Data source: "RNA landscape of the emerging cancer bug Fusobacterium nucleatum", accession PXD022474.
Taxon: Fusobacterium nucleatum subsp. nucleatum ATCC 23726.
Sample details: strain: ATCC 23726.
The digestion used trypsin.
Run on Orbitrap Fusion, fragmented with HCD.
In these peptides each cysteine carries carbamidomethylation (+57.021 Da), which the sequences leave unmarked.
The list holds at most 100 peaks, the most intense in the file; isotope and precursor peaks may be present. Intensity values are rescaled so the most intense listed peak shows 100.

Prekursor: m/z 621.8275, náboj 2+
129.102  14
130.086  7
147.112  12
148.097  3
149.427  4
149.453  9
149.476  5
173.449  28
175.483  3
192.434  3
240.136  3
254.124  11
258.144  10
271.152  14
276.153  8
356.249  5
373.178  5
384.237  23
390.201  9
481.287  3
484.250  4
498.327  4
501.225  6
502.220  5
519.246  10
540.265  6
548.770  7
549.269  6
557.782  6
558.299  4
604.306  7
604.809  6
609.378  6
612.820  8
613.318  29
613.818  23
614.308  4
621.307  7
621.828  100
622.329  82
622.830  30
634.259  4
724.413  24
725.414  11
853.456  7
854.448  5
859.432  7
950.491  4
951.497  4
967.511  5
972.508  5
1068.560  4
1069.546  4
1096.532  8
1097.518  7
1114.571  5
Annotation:
- y1-H2O+, 129.102
- y1-NH3+, 130.086
- y1+, 147.112
- b2-NH3+, 254.124
- y2-H2O+, 258.144
- b2+, 271.152
- y2+, 276.153
- y3-NH3+, 373.178
- b3+, 384.237
- y3+, 390.201
- b4+, 481.287
- b8++, 484.250
- y4-H2O+, 501.225
- y4-NH3+, 502.220
- y4+, 519.246
- b9-NH3++, 540.265
- b9++, 548.770
- b9++ isotope, 549.269
- b5+, 609.378
- precursor-H2O++, 612.820
- precursor-NH3++, 613.318
- precursor-NH3++ isotope, 613.818
- precursor++, 621.828
- precursor++ isotope, 622.329
- precursor++ 2nd isotope, 622.830
- y5+, 634.259
- b6+, 724.413
- b6+ isotope, 725.414
- b7+, 853.456
- y7+, 859.432
- b8+, 967.511
- y8+, 972.508
- b9+, 1096.532
Match: NRLPKDENEK
Match confidence: near certain
PTMs: none
Elemental formula: C51H87N17O19
Monoisotopic mass: 1241.6364 Da
Precursor mass error: +3.2 ppm
Explained intensity: 79%
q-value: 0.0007
Precursor neutral mass: 1241.640 Da